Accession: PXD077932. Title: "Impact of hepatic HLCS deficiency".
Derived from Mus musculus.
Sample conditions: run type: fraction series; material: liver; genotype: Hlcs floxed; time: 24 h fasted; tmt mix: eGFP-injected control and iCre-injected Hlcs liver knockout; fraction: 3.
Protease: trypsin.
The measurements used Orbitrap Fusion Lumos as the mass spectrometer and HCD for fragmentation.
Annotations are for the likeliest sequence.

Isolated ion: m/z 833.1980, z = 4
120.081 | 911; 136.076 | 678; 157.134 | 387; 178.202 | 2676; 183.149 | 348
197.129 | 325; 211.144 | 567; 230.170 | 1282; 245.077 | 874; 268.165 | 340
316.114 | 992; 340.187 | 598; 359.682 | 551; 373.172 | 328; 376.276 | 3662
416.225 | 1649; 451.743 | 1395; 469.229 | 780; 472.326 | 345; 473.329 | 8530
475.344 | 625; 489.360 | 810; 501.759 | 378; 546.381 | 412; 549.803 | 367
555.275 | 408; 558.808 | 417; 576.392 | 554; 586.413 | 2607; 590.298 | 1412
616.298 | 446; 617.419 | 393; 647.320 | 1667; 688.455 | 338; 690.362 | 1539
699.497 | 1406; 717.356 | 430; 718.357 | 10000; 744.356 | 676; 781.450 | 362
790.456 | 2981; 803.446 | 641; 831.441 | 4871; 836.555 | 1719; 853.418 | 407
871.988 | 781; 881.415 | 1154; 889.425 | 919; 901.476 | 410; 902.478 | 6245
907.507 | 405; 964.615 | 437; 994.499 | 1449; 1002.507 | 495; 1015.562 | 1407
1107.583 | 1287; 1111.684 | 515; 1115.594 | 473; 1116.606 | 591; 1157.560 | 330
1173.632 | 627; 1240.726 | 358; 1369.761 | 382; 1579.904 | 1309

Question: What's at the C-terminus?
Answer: Lysine (K)

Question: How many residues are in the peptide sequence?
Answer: 27 residues long.

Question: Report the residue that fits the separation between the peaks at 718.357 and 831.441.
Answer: It works out to 113.084, which fits leucine or isoleucine (L/I) (residue mass 113.084).

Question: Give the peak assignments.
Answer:
y1 +K(tmt) 376.28
y2 +P 473.33
y3 +L 586.41
y4 +L 699.50
y5 +H 836.56
y6 +Q 964.62
y7 +F 1111.68
y8 +E 1240.73
y9 +E 1369.76
y11 +PL 1579.90
y11^2 790.46
y12^2 +Y 871.99
y13^2 +A 907.51
y17^2 1107.58
b4 590.30
b5 +G 647.32
b6 +A 718.36
b7 +I 831.44
b8 +A 902.48
b9 +L 1015.56
b10 +T 1116.61
b11 +G 1173.63
y11-H2O^2 781.45
a6 690.36
a7 803.45
PL-CO internal 183.15
PL internal 211.14
DE internal 245.08
DEA internal 316.11
PLE internal 340.19
TGVD internal 373.17
PLEE internal 469.23
PLEEF internal 616.30
PLEEFQ internal 744.36
imm F 120.08
imm Y 136.08
whole tag 230.17

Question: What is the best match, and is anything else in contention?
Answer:
- (tmt)-SGTDGAIALTGVDEAYPLEEFQHLLPK(tmt) | 99%

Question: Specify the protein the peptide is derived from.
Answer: Xaa-Pro aminopeptidase 3 (Xpnpep3, B7ZMP1), residues 168 to 194.

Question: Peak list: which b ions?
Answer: b4, b5, b6, b7, b8, b9, b10 and b11.

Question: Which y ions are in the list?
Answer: y1, y2, y3, y4, y5, y6, y7, y8, y9, y11, y12, y13 and y17.